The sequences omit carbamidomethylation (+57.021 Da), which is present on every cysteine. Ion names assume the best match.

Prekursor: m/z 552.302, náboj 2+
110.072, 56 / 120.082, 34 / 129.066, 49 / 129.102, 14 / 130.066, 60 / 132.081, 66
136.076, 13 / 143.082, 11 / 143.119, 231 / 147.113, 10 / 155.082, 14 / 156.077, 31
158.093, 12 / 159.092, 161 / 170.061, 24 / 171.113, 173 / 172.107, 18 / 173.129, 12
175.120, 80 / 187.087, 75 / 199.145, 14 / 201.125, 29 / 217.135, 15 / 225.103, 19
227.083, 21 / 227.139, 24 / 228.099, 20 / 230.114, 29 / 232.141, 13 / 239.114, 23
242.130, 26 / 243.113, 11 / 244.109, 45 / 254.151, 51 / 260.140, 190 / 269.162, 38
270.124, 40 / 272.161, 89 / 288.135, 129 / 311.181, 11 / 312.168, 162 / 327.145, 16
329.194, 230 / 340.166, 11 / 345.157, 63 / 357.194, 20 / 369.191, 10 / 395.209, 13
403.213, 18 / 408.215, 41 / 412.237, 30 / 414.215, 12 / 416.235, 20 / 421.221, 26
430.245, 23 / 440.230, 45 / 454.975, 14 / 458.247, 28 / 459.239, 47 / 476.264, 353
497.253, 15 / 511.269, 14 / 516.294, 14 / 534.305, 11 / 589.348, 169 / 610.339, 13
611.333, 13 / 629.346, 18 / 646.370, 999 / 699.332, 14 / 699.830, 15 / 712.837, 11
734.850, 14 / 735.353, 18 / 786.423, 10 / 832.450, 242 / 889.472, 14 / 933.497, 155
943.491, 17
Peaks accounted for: 175.12 y1 +R, 232.14 y2 +G, 329.19 y3 +P, 476.26 y4 +F, 589.35 y5 +I, 646.37 y6 +G, 832.45 y7 +W, 933.50 y8 +T, 171.11 b2 +AV, 272.16 b3 +T, 158.09 y1-NH3, 311.18 y3-H2O, 312.17 y3-NH3, 459.24 y4-NH3, 629.35 y6-NH3, 408.22 y7-NH3++, 254.15 b3-H2O, 440.23 b4-H2O, 497.25 b5-H2O, 610.34 b6-H2O, 143.12 a2, 155.08 internal PG, 173.13 internal VT-CO, 201.13 internal VT, 244.11 internal WG, 260.14 internal TW-CO, 270.12 internal TW-H2O, 288.14 internal TW, 327.15 internal TWG-H2O, 345.16 internal TWG, 357.19 internal WGI, 120.08 imm F, 159.09 imm W
Ranked matches:
1. AVTWGIFPGR (prob. 90%)
PTMs: none
Matched intensity: 79%
Cleavages seen: 8 of 9
Source protein: Methylenetetrahydrofolate reductase (NADPH) (MTHFR, P42898)
Taxon: Homo sapiens

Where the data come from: Sample source (organism): Homo sapiens. The method of fragmentation was HCD.